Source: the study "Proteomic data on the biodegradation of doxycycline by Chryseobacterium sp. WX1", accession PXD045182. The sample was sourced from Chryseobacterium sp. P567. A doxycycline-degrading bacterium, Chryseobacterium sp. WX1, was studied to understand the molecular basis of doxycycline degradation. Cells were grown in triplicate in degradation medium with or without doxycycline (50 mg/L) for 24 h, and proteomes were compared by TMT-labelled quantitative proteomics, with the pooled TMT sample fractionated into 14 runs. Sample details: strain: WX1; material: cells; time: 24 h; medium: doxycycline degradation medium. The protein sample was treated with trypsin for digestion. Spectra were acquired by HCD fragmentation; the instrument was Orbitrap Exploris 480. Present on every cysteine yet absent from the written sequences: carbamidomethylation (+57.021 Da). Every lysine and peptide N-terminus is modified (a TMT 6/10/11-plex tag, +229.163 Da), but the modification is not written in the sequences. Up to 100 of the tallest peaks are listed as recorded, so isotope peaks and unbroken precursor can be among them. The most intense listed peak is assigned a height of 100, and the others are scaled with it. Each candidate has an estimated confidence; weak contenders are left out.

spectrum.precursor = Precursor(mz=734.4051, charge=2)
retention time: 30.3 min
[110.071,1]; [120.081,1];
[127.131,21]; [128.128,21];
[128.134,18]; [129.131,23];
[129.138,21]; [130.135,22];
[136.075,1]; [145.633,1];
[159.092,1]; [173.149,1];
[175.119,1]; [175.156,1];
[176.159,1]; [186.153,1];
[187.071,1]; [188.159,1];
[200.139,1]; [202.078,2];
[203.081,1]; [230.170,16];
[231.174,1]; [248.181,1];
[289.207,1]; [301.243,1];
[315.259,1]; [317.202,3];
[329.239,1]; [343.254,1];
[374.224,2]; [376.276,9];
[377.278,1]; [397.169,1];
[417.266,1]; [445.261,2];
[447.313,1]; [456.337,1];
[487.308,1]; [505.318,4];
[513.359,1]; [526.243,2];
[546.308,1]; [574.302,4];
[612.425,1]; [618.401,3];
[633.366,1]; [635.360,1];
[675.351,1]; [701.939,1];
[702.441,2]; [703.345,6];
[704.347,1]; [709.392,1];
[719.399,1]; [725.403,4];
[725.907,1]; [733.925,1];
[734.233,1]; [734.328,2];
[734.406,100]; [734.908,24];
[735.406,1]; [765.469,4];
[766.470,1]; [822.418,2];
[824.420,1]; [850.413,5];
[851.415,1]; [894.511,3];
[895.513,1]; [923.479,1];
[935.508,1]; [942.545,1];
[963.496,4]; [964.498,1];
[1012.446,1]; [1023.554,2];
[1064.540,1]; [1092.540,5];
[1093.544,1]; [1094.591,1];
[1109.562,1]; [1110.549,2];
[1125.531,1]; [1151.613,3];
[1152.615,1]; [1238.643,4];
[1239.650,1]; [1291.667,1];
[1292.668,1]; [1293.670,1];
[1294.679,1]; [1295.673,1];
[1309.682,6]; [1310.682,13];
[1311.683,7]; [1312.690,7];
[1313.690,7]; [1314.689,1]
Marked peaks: 376.28 [y(1)], 505.32 [y(2)], 618.40 [y(3)], 765.47 [y(4)], 894.51 [y(5)], 1023.55 [y(6)], 1094.59 [y(7)], 1151.61 [y(8)], 317.20 [b(1)], 374.22 [b(2)], 445.26 [b(3)], 574.30 [b(4)], 703.35 [b(5)], 850.41 [b(6)], 963.50 [b(7)], 1092.54 [b(8)], 487.31 [y(2)-H2O], 289.21 [a(1)], 417.27 [a(3)], 546.31 [a(4)], 675.35 [a(5)], 822.42 [a(6)], 935.51 [a(7)], 1064.54 [a(8)], 725.40 [precursor-H2O^2], 734.41 [precursor^2], 120.08 [imm(F)], 230.17 [intact tag], 127.13 [reporter], 128.13 [reporter], 128.13 [reporter], 129.13 [reporter], 129.14 [reporter], 130.14 [reporter], 231.17 [intact tag isotope], 377.28 [y(1) isotope], 704.35 [b(5) isotope], 725.91 [precursor-H2O^2 isotope], 734.91 [precursor^2 isotope], 735.41 [precursor^2 2nd isotope], 766.47 [y(4) isotope], 851.42 [b(6) isotope], 895.51 [y(5) isotope], 964.50 [b(7) isotope], 1093.54 [b(8) isotope], 1152.62 [y(8) isotope]
Matches:
1. SGAEEFLEK	confident, 99%
PTMs: only the fixed ones; Monoisotopic mass: 1466.8023 Da; Mass error: -4.5 ppm; Share of listed intensity explained: 80%; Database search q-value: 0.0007; Precursor neutral mass: 1466.796 Da; Cleavage: one end was not made by the enzyme